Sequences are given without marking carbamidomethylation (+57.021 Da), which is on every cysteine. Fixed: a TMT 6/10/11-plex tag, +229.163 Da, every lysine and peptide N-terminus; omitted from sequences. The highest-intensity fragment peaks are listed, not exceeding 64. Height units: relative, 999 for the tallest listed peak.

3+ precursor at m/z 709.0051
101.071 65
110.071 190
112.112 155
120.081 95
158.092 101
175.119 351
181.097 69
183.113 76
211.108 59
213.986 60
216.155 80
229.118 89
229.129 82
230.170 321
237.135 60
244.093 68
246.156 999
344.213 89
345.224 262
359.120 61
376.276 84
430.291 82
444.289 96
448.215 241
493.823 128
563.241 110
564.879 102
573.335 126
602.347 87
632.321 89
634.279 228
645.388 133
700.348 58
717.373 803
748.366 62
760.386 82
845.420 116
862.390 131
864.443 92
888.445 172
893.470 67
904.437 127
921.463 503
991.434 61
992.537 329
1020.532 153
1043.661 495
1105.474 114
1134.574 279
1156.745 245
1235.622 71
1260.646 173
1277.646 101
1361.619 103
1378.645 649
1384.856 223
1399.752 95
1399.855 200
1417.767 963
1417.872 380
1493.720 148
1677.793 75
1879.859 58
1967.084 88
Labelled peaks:
y1 175.119
y2 246.156
y3^2 181.097
y4 448.215
y5 563.241
y6 634.279
y8 862.390
y9 991.434
y10 1105.474
b3 602.347
b4 717.373
b5 864.443
b6 921.463
b7 1020.532
b8 1134.574
b10 1378.645
b13 1677.793
b15 1879.859
y1-17 158.092
y2-17 229.129
b4-17 700.348
b6-17 904.437
b10-17 1361.619
a6 893.470
a7 992.537
int DL 229.118
int NE 244.093
int NED 359.120
immonium F 120.081
intact tag 230.170
Ranking:
1. RSEDFGVNEDLADSDAR - 99%
PTMs: only the fixed ones | Formula: C84[13C]4H138N25[15N]O35 | Calculated monoisotopic mass: 2123.9922 Da | Share of listed intensity explained: 54% | Backbone bonds with an ion: 14 of 16 | Protein's organism: Homo sapiens | Precursor neutral mass: 2123.993 Da | Termini: one end was not made by the enzyme | Residues the ladder does not order: R1-E3

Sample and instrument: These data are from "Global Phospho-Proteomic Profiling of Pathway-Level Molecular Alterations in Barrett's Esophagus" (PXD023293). The biological material was derived from Homo sapiens. Sample details: material: esophageal biopsy; multiplexed: Barrett's esophagus, paired adjacent normal and non-Barrett's control biopsies. Enzyme: trypsin. Run on Q Exactive HF-X. Processing: isotope clusters collapsed and converted to charge 1; other peaks left as measured.